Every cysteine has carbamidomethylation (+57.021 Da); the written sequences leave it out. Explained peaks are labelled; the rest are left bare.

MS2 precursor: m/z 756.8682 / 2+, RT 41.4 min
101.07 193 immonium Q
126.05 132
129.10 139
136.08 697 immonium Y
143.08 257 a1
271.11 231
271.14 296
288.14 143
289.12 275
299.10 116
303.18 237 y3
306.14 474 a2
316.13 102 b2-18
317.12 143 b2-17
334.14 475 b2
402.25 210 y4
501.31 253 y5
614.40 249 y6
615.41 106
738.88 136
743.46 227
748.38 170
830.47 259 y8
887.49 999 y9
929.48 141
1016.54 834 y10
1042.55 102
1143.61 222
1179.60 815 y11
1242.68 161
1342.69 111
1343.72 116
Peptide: (+42.01)-QYYEGSEIVVAGR (very high)
Error: -2.5 ppm | Matched intensity: 69% | Backbone bonds with an ion: 8 of 12 | Source protein: Inter-alpha-trypsin inhibitor heavy chain H1 (ITIH1, P19827) | Residues the ladder does not order: Q1-Y2, S6-E7, A11-R13

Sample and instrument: Taxonomy: Homo sapiens. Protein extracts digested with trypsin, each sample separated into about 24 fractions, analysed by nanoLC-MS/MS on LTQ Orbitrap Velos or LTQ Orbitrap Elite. The digest was prepared with trypsin. The peptide ions were fragmented by HCD.